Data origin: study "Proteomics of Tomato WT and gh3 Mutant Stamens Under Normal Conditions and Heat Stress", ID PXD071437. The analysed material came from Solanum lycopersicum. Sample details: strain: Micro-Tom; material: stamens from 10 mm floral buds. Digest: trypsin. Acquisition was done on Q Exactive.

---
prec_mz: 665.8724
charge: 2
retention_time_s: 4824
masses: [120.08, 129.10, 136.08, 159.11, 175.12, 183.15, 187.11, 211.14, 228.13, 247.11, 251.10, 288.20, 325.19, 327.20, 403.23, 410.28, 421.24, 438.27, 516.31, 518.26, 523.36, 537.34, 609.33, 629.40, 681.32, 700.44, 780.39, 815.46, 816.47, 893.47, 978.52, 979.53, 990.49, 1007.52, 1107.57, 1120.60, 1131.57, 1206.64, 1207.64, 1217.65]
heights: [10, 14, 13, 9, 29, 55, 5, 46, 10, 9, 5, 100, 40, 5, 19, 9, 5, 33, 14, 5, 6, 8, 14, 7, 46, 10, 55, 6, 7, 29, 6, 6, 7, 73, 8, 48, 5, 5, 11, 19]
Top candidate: IPLNLVYDDIR
Estimated probability: 99%
PTMs: none
Molecular formula: C61H99N15O18
Monoisotopic mass: 1329.7293 Da
Precursor error: +0.7 ppm
Intensity explained: 82%
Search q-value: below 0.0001
Source protein: Water stress and hypersensitive response domain-containing protein (A0A3Q7HJ62)
Location: 123-133
Order not shown by the fragments: none
Matched peaks:
136.08,immonium Y
175.12,y1
183.15,a2
211.14,b2
228.13,int(LN)
288.20,y2
325.19,int(PLN)
327.20,int(NLV)
403.23,y3
410.28,a4
421.24,b4-NH3
438.27,b4
518.26,y4
537.34,int(PLNLV)
609.33,y10^2
681.32,y5
780.39,y6
893.47,y7
990.49,y8-NH3
1007.52,y8
1120.60,y9
1217.65,y10
Another precursor seems to contribute: VSEDDKLVEYDALLLDR, charge 3, m/z 665.01; its peaks: b2 187.11, y4 516.31, y5 629.40, y6 700.44, y8 978.52, y9 1107.57, y10 1206.64